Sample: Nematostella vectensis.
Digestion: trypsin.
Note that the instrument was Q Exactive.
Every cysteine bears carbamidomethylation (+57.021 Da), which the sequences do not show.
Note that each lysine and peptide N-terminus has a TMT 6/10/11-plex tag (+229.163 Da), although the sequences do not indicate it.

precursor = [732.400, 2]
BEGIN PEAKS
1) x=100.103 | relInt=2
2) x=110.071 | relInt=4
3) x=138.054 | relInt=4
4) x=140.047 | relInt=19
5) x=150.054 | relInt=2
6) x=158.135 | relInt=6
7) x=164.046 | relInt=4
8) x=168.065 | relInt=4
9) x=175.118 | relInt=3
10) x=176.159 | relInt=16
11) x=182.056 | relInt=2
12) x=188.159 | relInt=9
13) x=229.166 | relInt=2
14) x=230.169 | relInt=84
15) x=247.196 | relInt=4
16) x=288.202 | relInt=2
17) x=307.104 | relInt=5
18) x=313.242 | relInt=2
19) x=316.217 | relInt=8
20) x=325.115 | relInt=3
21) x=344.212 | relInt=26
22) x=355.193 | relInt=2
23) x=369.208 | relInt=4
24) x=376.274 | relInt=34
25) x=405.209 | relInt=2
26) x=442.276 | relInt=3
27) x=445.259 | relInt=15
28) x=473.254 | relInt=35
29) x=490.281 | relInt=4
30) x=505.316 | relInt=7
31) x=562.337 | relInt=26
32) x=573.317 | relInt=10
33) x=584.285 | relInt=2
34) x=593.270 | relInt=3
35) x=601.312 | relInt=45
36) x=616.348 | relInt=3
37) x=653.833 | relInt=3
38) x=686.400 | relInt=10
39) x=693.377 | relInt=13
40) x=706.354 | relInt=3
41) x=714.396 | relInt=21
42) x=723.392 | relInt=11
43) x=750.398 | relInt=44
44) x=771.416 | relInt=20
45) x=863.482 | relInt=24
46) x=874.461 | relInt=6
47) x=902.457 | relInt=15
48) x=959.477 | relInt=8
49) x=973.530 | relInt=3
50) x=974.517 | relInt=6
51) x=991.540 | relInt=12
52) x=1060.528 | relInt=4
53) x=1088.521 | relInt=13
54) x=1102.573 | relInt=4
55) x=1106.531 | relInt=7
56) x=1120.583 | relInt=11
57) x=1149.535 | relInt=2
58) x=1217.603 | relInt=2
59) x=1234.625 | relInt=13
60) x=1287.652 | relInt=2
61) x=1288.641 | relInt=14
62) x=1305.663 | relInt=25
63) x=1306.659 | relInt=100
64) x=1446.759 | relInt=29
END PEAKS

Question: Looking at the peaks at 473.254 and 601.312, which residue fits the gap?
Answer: A residue mass of 128.059, that of glutamine (Q), matches the observed gap of 128.058.

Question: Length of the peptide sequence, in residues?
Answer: Residues: 9.

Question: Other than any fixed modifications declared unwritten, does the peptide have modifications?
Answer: The answer is no.

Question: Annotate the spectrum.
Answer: y1 +K (376.274), y2 +E (505.316), y3 +G (562.337), y4 +M (693.377), y5 +G (750.398), y6 +L (863.482), y7 +Q (991.540), y8 +E (1120.583), b1 +N (344.212), b2 +E (473.254), b3 +Q (601.312), b4 +L (714.396), b5 +G (771.416), b6 +M (902.457), b7 +G (959.477), b8 +E (1088.521), y7-H2O (973.530), y7-NH3 (974.517), y8-H2O (1102.573), b3-NH3 (584.285), a1 (316.217), a2 (445.259), a3 (573.317), a4 (686.400), a6 (874.461), a8 (1060.528), parent-H2O++ (723.392), intact tag (230.169)

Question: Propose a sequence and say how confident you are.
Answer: NEQLGMGEK (confidence 0.99)

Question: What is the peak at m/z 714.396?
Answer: The peak at m/z 714.396 is b4: the first 4 residues (NEQL), charge 1+.

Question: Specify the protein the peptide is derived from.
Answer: Replication protein A subunit (NEMVEDRAFT_v1g171280, A7SJL0), residues 460 to 468 (other genes whose proteins hold it: 1).